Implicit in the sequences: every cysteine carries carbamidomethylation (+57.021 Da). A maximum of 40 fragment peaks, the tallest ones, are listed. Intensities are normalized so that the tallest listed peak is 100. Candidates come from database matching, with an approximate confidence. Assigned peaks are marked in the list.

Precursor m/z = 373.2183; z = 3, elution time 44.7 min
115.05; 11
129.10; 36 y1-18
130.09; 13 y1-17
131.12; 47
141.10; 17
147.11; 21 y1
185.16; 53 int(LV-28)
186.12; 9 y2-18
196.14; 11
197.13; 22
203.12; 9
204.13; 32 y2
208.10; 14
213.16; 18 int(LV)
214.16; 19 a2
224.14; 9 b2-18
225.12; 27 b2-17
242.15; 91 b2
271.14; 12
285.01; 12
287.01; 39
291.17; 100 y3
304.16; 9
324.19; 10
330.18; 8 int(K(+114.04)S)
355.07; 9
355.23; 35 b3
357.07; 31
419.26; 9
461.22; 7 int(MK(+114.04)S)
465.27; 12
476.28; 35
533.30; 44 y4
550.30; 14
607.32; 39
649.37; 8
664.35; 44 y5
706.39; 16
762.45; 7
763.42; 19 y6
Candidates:
#1 LQLVMK(+114.04)SGK 99%
Mods: a diglycine remnant of ubiquitin on K6
Molecular formula: C48H88N14O14S
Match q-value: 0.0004
Protein match: Large ribosomal subunit protein eL30 (RPL30, P62888)
Protein positions: 18-26
Observed mass: 1116.633 Da
Residues whose order the peaks leave open: L1-Q2

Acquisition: Organism: Homo sapiens. Sample conditions: strain: HEK293T; material: cells; genotype: mysterin RING finger and RZ finger mutant (H4014N/H4509A) overexpression; extract: K-ε-GG ubiquitin remnant peptide enrichment. The protease here was trypsin. Acquisition details: instrument Orbitrap Fusion Lumos, fragmentation HCD.